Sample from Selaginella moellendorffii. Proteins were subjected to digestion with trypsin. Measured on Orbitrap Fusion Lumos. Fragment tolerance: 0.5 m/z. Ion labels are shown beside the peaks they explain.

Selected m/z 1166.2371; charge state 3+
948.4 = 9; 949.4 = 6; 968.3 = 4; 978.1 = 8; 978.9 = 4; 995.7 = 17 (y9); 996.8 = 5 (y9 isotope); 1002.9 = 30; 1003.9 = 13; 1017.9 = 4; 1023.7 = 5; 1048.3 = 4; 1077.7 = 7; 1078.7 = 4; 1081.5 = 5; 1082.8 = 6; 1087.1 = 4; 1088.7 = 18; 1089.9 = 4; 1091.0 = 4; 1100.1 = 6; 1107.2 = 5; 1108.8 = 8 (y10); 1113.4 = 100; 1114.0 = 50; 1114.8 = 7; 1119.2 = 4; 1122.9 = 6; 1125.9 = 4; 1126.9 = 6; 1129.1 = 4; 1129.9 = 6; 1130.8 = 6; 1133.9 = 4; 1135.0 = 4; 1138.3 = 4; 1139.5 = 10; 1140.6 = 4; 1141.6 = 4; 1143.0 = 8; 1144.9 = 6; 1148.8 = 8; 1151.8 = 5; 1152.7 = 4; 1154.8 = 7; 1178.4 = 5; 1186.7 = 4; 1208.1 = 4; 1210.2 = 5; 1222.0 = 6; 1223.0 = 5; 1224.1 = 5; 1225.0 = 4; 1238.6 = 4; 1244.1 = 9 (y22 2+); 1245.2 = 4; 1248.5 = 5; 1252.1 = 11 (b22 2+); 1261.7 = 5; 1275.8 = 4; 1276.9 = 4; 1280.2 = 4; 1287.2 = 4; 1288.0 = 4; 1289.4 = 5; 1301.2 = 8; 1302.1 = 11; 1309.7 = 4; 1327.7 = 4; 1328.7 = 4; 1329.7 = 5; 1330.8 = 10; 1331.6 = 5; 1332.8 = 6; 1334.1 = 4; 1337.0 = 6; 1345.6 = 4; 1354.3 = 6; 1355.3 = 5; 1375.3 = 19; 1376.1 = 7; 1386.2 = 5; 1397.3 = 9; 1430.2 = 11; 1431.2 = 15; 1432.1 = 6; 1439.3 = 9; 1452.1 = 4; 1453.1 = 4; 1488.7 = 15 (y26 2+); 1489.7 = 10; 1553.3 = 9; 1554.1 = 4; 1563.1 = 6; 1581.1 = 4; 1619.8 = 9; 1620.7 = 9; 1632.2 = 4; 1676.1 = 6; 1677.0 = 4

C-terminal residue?
K, that is, lysine.

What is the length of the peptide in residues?
Number of residues: 31.

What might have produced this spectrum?
1. YAGTEVQFDDAEHVLLKEDDLIGFLSTDDIK | 99%

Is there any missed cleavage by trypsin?
Missed after K17; count 1.

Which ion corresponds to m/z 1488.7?
Ion: y26 2+. m/z: 1488.7. Corresponds to the last 26 residues (VQFDDAEHVLLKEDDLIGFLSTDDIK), charge 2+.

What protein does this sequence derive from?
20 kDa chaperonin, chloroplastic (SELMODRAFT_122882, D8SQV7), residues 71 to 101 (not unique: other genes encoding it, 1).